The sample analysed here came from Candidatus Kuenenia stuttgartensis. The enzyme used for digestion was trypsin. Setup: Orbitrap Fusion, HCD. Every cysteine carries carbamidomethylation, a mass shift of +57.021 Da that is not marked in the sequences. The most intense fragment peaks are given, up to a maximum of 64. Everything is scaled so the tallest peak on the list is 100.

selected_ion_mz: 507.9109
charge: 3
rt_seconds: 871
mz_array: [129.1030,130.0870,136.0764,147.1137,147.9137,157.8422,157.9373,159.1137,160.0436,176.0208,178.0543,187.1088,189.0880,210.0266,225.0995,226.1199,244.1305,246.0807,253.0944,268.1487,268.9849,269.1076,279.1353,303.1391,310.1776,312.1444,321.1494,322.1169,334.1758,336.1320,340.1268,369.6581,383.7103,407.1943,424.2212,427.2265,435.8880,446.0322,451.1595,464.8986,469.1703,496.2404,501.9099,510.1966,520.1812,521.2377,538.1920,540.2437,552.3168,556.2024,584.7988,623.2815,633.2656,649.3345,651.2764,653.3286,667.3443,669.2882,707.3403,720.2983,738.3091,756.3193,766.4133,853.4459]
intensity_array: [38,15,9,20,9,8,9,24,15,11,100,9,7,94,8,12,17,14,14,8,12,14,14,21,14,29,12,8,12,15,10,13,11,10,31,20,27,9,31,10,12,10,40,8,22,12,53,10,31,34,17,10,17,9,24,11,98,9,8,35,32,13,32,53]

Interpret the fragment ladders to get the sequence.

In neutral form, the 3+ precursor at m/z 507.9109 has a mass of 1520.711 Da.

Series: y; read from: C-terminus; start: water plus a proton (19.018):
y1 147.1137: +128.0959 = K
y2 310.1776: +163.0639 = Y
y3 424.2212: +114.0436 = N
y4 552.3168: +128.0956 = K
y5 667.3443: +115.0275 = D
y6 766.4133: +99.0690 = V
y7 853.4459: +87.0326 = S
The whole peptide (MH+) lies 668.27 above the last y ion, matching a gap, left open

The b ladder begins at 1.007 (a proton) and is read from the N-terminus:
b? 469.1703: +468.1630 = a gap, left open
b? 556.2024: +87.0321 = S
b? 669.2882: +113.0858 = L/I
b? 756.3193: +87.0311 = S

These steps get as far as {468.1630}SLSVDKNYK, leaving the gaps open. Read L as L or I.

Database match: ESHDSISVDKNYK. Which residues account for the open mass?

468.1630 Da is ESHD, whose residues add up to 468.160.
Calculated mass 1520.711 Da; observed 1520.711 Da.

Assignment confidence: 99%
Assignments: 147.1137: y(1), 310.1776: y(2), 424.2212: y(3), 552.3168: y(4), 667.3443: y(5), 334.1758: y(5)²⁺, 766.4133: y(6), 383.7103: y(6)²⁺, 853.4459: y(7), 427.2265: y(7)²⁺, 584.7988: y(10)²⁺, 653.3286: y(11)²⁺, 435.8880: y(11)³⁺, 464.8986: y(12)³⁺, 469.1703: b(4), 556.2024: b(5), 669.2882: b(6), 756.3193: b(7), 129.1030: y(1)-H2O, 130.0870: y(1)-NH3, 407.1943: y(3)-NH3, 268.1487: y(4)-NH3²⁺, 649.3345: y(5)-H2O, 336.1320: b(3)-H2O, 451.1595: b(4)-H2O, 538.1920: b(5)-H2O, 651.2764: b(6)-H2O, 738.3091: b(7)-H2O, 369.6581: b(7)-H2O²⁺, 189.0880: a(2), 501.9099: prec-H2O³⁺, 159.1137: int(SV-CO), 187.1088: int(SV), 225.0995: int(SH), 244.1305: int(DK), 253.0944: int(HD), 322.1169: int(SHD-H2O), 340.1268: int(SHD), 521.2377: int(DKNY), 136.0764: Imm-Y